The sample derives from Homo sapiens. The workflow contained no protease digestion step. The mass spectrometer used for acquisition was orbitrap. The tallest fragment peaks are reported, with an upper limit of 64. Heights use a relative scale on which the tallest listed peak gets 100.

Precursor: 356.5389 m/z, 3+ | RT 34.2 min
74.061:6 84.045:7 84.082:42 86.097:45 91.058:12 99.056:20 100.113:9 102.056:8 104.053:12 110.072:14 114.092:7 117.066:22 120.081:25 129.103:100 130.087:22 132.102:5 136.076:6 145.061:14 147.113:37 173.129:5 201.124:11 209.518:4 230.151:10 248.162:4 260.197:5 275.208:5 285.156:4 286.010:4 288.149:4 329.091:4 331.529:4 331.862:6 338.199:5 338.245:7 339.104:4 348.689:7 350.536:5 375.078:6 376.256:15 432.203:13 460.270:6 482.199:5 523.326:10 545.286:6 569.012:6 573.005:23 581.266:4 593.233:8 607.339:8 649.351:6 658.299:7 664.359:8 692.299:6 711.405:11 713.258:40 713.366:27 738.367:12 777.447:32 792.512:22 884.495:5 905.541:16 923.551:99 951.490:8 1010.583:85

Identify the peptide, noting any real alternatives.
GSMRIFTKK [very strong]

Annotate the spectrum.
74.06 y1++ | 84.08 Imm-K-NH3 | 86.10 Imm-L/I | 104.05 Imm-M | 117.07 a2 | 120.08 Imm-F | 129.10 y1-H2O | 130.09 y1-NH3 | 145.06 b2 | 147.11 y1 | 230.15 internal TK | 275.21 y2 | 288.15 internal MR | 350.54 prec-H2O+++ | 376.26 y3 | 432.20 b4 | 523.33 y4 | 545.29 b5 | 792.51 y6 | 905.54 y7-H2O | 923.55 y7 | 1010.58 y8

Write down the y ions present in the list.
y1, y2, y3, y4, y6, y7 and y8.

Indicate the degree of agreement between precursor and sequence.
The expected m/z is 356.5392, making the error -0.8 ppm.

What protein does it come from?
Ubiquitin carboxyl-terminal hydrolase 39 (USP39, Q53GS9), residues 351 to 359.